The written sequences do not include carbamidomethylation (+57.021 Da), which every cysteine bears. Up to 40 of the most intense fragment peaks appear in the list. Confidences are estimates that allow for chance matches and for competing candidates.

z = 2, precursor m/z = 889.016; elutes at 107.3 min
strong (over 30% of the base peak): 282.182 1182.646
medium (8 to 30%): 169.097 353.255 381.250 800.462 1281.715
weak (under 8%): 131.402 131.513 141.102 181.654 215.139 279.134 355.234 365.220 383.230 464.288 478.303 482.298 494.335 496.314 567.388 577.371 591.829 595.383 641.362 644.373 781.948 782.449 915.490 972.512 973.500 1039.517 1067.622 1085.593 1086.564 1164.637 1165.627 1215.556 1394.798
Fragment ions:
  644.373 y6
  800.462 y8 +GV
  915.490 y9 +D
  972.512 y10 +G
  1085.593 y11 +L
  1182.646 y12 +P
  591.829 y12++
  1281.715 y13 +V
  641.362 y13++
  1394.798 y14 +L
  781.948 y16++ +PA
  215.139 b2 +LT
  383.230 b4 +PA
  496.314 b5 +L
  595.383 b6 +V
  782.449 y8-H2O
  1164.637 y12-H2O
  1165.627 y12-NH3
  365.220 b4-H2O
  478.303 b5-H2O
  577.371 b6-H2O
  355.234 a4
  567.388 a6
  141.102 internal PA-CO
  169.097 internal PA
  282.182 internal PAL
  381.250 internal PALV
Proposed sequence: LTPALVPLGDGVLAAVRD
Match confidence: 99%
Could also be: none
Elemental formula: C80H137N21O24 | Theoretical neutral mass: 1776.0145 Da | Explained intensity: 86% | Bond coverage: 9 of 17 | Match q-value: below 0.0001 | Protein's organism: Mycobacterium tuberculosis | Order not shown by the fragments: L1-T2, P3-A4, G11-V12, L13-D18

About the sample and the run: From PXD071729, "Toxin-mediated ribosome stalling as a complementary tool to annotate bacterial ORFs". Sample species: Mycobacterium tuberculosis H37Rv. Protein digestion was performed with trypsin. Which instrument? Orbitrap Eclipse.